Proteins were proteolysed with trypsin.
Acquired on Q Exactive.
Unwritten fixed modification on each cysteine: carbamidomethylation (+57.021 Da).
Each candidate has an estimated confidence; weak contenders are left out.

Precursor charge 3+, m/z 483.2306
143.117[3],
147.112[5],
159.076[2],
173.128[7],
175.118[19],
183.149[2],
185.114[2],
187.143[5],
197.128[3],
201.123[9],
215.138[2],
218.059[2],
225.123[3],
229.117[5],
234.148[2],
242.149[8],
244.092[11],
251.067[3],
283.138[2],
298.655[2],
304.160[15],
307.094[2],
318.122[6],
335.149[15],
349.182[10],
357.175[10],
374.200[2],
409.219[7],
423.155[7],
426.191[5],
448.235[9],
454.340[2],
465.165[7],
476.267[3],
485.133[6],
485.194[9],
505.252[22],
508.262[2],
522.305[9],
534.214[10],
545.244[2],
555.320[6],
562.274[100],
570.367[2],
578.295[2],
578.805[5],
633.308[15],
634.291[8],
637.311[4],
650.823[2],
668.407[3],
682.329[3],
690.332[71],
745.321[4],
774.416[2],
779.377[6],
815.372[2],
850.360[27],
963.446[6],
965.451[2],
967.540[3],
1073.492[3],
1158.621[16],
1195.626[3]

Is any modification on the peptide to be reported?
Nope.

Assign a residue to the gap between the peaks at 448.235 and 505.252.
For a gap of 57.017, the match is glycine (G), with residue mass 57.021.

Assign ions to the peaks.
y1 +R = 175.12, y2 +C = 335.15, y3 +L = 448.24, y4 +G = 505.25, y5 +G = 562.27, y6 +A = 633.31, y7 +G = 690.33, y8 +C = 850.36, y9 +L = 963.45, b3 +GAL = 242.15, b4 +D = 357.18, b8 = 815.37, y2-NH3 = 318.12, y5-NH3 = 545.24, LD-CO internal = 201.12, CG internal = 218.06, LD internal = 229.12, DQ internal = 244.09

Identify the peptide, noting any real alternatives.
GALDQLCGAGGLCR
Confidence in the match: secure, 99%
Other possibilities: none

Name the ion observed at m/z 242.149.
m/z 242.149 = b3; the first 3 residues (GAL), charge 1+.